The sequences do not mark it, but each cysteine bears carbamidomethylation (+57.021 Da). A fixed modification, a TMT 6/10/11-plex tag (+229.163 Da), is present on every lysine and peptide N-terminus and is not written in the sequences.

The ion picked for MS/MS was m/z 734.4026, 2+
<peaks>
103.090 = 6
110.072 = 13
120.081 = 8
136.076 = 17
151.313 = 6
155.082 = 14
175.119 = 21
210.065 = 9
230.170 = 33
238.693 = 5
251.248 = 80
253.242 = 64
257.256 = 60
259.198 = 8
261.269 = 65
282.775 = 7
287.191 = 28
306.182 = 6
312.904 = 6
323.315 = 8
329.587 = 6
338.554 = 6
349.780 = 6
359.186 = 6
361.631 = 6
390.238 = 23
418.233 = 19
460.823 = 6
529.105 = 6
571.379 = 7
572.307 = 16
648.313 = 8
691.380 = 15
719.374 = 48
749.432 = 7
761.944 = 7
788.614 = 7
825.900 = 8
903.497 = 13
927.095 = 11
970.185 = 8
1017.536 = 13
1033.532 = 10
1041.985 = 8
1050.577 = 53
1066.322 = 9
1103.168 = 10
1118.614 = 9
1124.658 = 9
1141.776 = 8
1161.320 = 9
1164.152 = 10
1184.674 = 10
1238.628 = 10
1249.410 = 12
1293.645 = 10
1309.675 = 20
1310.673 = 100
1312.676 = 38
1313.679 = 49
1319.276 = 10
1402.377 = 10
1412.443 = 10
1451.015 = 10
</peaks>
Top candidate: GMPGFIANYLR
Reliability: very strong
Intensity explained: 28%; Backbone bonds with an ion: 7 of 10; Measured neutral mass: 1466.791 Da
Labelled peaks:
175.119 → y1 +R
749.432 → y6
1050.577 → y9 +PGF
287.191 → b1 +G
418.233 → b2 +M
572.307 → b4 +PG
719.374 → b5 +F
903.497 → b7 +IA
1017.536 → b8 +N
259.198 → a1
390.238 → a2
691.380 → a5
120.081 → immonium F
136.076 → immonium Y
230.170 → intact tag

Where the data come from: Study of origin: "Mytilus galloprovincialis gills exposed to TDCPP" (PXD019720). The analysed material came from Mytilus galloprovincialis. Proteins were digested with trypsin. These spectra were measured on LTQ Orbitrap Elite.